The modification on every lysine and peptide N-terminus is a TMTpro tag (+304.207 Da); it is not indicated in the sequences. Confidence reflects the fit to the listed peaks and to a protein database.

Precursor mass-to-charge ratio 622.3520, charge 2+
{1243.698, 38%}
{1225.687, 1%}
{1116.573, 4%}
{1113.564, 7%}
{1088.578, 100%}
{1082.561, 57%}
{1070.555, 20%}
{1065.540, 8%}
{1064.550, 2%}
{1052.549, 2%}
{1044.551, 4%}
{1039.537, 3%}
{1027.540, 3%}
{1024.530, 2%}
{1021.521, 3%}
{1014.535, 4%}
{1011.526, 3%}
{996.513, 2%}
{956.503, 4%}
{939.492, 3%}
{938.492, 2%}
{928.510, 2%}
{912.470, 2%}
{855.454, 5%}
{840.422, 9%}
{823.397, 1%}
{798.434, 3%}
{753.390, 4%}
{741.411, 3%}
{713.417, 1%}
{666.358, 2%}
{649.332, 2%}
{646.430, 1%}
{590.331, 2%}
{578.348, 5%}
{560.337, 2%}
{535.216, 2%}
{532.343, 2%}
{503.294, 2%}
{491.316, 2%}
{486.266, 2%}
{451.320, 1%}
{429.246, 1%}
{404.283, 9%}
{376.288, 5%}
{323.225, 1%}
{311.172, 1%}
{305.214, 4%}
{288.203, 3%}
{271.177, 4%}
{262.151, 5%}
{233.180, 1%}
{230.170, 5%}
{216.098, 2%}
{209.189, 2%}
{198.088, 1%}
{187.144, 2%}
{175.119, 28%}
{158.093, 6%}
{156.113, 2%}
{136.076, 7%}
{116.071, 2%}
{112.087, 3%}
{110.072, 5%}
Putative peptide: VSSYGGTLR
ID confidence: high, 99%
Chemical formula: C48[13C]7H91N13[15N]2O17
Calculated mass: 1242.6893 Da
Precursor error: +0.1 ppm
Explained intensity: 38%
Backbone bonds with an ion: 8 of 8
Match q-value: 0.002
Protein match: Laminin subunit alpha-5 (LAMA5, O15230)
Location: 1705-1713
Species: Homo sapiens
Order taken from the database: none
Labelled peaks: 175.12: y1 +R; 288.20: y2 +L; 503.29: y5 +GGT; 666.36: y6 +Y; 753.39: y7 +S; 840.42: y8 +S; 404.28: b1 +V; 491.32: b2 +S; 578.35: b3 +S; 741.41: b4 +Y; 798.43: b5 +G; 855.45: b6 +G; 956.50: b7 +T; 158.09: y1-17; 271.18: y2-17; 429.25: y4-17; 486.27: y5-17; 649.33: y6-17; 823.40: y8-17; 560.34: b3-18; 938.49: b7-18; 376.29: a1; 713.42: a4; 928.51: a7; 1243.70: precursor; 198.09: GGT-18 internal; 216.10: GGT internal; 112.09: R-17 immonium; 136.08: Y immonium; 305.21: cleaved tag

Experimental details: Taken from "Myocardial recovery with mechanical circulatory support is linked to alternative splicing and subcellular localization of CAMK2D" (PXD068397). organism=Homo sapiens. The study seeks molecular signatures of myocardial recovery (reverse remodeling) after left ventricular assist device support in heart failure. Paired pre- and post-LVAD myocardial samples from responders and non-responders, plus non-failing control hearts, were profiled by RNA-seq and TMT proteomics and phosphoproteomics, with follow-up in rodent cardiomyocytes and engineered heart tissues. The peptides result from digestion with trypsin. Mass spectrometer: Q Exactive HF-X. The software merged each recognised isotope cluster into one peak at charge 1.